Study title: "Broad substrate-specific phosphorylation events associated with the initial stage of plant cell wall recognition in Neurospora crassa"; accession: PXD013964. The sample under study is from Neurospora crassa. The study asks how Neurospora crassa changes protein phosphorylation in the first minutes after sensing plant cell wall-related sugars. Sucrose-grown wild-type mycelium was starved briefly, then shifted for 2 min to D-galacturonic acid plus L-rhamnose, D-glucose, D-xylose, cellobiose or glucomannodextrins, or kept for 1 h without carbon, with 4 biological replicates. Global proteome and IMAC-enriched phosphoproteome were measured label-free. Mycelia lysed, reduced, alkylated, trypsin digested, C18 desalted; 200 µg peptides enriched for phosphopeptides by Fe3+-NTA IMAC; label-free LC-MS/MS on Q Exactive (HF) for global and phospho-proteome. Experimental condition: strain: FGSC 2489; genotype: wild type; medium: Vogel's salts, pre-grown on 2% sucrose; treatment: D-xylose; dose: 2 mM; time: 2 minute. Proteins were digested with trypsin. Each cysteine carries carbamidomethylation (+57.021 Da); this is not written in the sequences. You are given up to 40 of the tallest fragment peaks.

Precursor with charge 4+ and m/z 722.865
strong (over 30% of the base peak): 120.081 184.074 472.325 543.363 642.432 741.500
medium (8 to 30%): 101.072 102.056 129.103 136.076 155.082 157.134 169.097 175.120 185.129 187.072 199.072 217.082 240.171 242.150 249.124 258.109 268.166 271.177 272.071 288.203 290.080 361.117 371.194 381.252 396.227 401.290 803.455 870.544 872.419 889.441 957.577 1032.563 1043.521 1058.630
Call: LAGEISGNFPGIQCEAADTSEVVAALLR
Confidence: near certain
PTMs: only the fixed ones
Matched intensity: 76%
Bond coverage: 15 of 27
From protein: Nucleolar protein 56 (NCU06943, Q7S0H3)
Position in protein: 105-132
Taxon: Neurospora crassa
Order not fixed by the main ion series: L1-A2, I5-F9, P10-G11, I12-D18
Peaks accounted for:
101.072  Q immonium
102.056  E immonium
120.081  F immonium
155.082  int PG
157.134  a2
175.120  y1
185.129  b2
187.072  int GE
199.072  int DT-18
217.082  int DT
242.150  b3
258.109  int AGE
268.166  int PGI
271.177  y2-17
272.071  int CE-18
288.203  y2
290.080  int CE
361.117  int CEA
371.194  b4
396.227  int PGIQ
401.290  y3
472.325  y4
543.363  y5
642.432  y6
741.500  y7
870.544  y8
872.419  b9-17
889.441  b9
957.577  y9
1043.521  b11
1058.630  y10